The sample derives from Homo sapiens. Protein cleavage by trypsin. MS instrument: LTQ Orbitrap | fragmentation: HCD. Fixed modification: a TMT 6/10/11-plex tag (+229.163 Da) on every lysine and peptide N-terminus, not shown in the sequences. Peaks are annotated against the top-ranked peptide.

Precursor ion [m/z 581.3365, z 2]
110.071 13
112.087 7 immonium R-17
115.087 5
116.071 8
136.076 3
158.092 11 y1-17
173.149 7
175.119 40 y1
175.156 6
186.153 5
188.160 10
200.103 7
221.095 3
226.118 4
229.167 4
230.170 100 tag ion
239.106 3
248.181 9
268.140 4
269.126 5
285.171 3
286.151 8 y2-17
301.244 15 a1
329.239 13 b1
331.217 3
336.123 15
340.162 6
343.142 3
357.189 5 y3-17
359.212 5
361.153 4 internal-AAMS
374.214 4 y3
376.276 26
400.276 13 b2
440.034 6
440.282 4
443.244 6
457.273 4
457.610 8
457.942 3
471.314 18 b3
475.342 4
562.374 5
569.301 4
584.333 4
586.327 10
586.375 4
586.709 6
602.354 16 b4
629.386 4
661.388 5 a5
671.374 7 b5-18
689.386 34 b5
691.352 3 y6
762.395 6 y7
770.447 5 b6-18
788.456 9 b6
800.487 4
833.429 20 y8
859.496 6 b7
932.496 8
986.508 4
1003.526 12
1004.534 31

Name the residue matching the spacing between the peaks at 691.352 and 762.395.
The peaks are 71.043 apart, matching alanine (A) with residue mass 71.037.

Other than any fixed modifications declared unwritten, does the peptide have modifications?
No reportable modification.

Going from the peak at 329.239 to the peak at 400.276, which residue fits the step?
The two peaks differ by 71.037; this matches alanine (A), residue mass 71.037.

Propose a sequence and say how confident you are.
{"VAAMSVAQR": "99%"}

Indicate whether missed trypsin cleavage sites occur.
Zero missed sites.